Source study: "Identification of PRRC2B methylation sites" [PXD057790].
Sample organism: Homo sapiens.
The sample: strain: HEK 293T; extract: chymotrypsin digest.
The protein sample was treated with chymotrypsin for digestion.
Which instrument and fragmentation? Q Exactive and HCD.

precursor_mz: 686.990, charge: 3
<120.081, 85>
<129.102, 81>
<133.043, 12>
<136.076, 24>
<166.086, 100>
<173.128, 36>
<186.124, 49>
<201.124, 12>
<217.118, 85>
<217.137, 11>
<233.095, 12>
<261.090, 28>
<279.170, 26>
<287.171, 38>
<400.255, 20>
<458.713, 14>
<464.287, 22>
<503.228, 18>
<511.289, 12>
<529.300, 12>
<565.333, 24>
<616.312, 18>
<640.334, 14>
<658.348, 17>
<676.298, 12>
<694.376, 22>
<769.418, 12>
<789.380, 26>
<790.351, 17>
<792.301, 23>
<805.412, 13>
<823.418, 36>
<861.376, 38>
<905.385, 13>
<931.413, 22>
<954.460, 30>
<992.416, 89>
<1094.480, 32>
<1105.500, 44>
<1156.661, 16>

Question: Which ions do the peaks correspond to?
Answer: 120.081 imm(F), 133.043 imm(C(cam)), 166.086 y1, 173.128 a2, 186.124 int(KG), 201.124 b2, 233.095 int(ME-CO), 261.090 int(ME), 279.170 y2, 287.171 int(TGK), 400.255 int(TGKI), 464.287 y4, 565.333 y5, 694.376 y6, 805.412 y7-H2O, 823.418 y7, 861.376 b8, 954.460 y8, 992.416 b9, 1105.500 b10

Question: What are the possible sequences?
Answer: SLC(cam)EKGDAMIMEETGKIF
How sure: near certain, 99%

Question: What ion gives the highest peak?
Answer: The peak at m/z 166.086 comes from y1, that is, the last residue (F), charge 1+.

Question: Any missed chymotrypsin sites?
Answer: Missed sites: 1, after L2.